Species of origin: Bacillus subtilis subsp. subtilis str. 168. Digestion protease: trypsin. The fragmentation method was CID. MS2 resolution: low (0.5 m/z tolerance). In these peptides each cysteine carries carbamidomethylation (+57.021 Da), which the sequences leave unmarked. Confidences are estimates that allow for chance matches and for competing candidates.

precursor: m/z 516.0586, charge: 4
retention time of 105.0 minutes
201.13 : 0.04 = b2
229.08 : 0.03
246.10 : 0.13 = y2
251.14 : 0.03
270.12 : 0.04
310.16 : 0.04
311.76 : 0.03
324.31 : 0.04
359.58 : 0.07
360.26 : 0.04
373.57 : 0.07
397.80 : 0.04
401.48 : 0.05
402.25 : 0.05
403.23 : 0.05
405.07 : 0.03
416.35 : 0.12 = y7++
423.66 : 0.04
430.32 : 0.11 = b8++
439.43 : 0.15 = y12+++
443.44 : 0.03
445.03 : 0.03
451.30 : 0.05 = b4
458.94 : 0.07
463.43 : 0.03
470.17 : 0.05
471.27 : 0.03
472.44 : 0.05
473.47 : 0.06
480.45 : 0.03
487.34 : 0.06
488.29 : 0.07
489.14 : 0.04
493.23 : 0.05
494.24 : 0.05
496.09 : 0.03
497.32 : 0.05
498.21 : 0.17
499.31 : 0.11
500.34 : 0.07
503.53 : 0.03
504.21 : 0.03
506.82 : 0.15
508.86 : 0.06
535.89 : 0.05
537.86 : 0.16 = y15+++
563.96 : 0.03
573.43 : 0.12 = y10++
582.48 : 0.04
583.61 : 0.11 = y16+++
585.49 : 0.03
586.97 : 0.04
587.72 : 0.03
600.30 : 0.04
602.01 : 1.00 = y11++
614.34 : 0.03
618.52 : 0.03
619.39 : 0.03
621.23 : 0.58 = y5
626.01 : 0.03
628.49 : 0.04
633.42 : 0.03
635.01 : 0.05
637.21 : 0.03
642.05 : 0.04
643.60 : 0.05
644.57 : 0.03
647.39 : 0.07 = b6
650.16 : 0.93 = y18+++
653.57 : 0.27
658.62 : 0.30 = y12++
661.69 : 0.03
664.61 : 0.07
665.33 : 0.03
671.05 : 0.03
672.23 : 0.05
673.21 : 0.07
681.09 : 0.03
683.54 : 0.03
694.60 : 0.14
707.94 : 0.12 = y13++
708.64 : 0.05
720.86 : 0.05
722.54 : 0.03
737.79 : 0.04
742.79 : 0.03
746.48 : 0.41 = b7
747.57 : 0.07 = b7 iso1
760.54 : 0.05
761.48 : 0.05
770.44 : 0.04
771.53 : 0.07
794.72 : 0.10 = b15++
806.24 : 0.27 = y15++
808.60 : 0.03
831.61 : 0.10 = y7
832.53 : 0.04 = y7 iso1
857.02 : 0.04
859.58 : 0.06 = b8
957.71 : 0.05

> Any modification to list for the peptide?
No.

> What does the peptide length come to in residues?
The peptide has 19 residues.

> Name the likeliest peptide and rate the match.
LSIHPVVLGEGKPLFIDVK [firm, 99%]